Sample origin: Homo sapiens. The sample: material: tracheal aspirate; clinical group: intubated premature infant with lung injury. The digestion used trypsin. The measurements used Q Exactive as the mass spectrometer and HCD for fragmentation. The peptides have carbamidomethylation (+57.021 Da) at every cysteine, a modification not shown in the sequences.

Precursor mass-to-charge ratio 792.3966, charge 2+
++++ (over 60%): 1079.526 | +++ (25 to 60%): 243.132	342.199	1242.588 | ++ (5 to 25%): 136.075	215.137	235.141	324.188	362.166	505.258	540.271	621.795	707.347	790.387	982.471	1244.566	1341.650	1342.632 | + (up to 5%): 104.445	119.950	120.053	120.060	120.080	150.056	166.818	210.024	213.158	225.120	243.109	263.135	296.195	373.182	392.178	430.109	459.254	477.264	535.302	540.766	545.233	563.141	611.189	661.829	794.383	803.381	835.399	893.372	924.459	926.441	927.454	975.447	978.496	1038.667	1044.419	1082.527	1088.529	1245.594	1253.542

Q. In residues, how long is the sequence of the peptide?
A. Its length is 14 residues.

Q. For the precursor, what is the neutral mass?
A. Take the m/z, subtract 1.00728, multiply what remains by 2, and you get 1582.779 Da.

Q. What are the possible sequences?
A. EIVYPFQGDSTVTK (confident, 99%)

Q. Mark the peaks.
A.
  120.080 immonium F
  136.075 immonium Y
  213.158 IV internal
  215.137 a2
  225.120 b2-H2O
  235.141 VY-CO internal
  243.132 b2
  263.135 VY internal
  324.188 b3-H2O
  342.199 b3
  373.182 PFQ internal
  477.264 a4
  505.258 b4
  535.302 y5
  540.271 y10 2+
  545.233 PFQGD internal
  621.795 y11 2+
  707.347 y7
  835.399 y8
  982.471 y9
  1079.526 y10
  1242.588 y11
  1341.650 y12

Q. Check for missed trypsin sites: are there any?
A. There are none.

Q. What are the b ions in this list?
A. b2, b3 and b4.